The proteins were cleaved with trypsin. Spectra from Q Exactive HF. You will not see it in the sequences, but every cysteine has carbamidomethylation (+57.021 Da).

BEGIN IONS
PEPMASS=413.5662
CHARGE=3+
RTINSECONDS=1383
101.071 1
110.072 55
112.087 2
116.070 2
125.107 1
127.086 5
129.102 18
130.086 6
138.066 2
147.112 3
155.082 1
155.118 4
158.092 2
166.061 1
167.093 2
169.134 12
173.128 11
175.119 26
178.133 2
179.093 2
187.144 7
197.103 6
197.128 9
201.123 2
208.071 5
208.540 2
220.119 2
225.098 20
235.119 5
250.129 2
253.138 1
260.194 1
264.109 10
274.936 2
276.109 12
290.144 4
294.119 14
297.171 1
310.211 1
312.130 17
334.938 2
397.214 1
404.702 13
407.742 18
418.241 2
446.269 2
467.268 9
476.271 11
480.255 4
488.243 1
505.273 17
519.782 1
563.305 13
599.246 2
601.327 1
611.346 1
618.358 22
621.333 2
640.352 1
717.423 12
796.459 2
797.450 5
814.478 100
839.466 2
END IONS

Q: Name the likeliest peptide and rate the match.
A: LSSHPVLSKDR (99%)

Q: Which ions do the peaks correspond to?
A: Imm-H at 110.072; Imm-R-17 at 112.087; y1-17 at 158.092; PV-28 internal at 169.134; a2 at 173.128; y1 at 175.119; SH-28 internal at 197.103; PV internal at 197.128; b2 at 201.123; SH internal at 225.098; HP internal at 235.119; y4^2 at 253.138; y2 at 290.144; SSH-18 internal at 294.119; PVL internal at 310.211; SSH internal at 312.130; y7^2 at 407.742; y3 at 418.241; y8-18^2 at 467.268; y8^2 at 476.271; y4-17 at 488.243; y4 at 505.273; y9^2 at 519.782; y10^2 at 563.305; y5-17 at 601.327; y5 at 618.358; b6 at 621.333; y6 at 717.423; y7-18 at 796.459; y7-17 at 797.450; y7 at 814.478